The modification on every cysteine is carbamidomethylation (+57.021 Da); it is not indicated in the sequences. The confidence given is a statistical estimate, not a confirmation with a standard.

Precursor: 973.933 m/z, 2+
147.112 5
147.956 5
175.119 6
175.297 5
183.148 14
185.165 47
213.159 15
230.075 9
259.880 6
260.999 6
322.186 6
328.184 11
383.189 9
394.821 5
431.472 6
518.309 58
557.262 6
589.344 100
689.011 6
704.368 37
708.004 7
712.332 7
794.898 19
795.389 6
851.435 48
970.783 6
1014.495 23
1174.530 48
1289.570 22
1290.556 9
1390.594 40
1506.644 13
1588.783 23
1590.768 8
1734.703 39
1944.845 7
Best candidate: VIDNDTDCYFDAPVFR
Certainty: 99%
Could also be: none close
Chemical formula: C86H123N21O29S
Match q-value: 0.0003
From protein: SprB (sprB, A1E5U5)
Fragment ions: 589.34 = y5, 518.31 = y4, 1174.53 = y9, 851.44 = y7, 185.17 = a2, 1390.59 = y11, 1734.70 = y14, 704.37 = y6, 1014.50 = y8, 1289.57 = y10, 213.16 = b2, 328.18 = b3, 230.08 = int(DN), 383.19 = int(DAPV), 322.19 = y2, 557.26 = b5, 175.12 = y1

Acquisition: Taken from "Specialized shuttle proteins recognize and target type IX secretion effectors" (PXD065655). The sample comes from Flavobacterium johnsoniae. Conditions of this sample: strain: CJ1827 (streptomycin-resistant derivative of ATCC 17061); material: cell lysate; medium: Casitone Yeast Extract (CYE); extract: anti-GFP co-immunoprecipitation after DSSO cross-linking. Proteins were digested with trypsin. The experiment used Q Exactive Plus as its mass spectrometer. Fragment peaks have been charge-reduced to 1+ wherever their charge could be determined.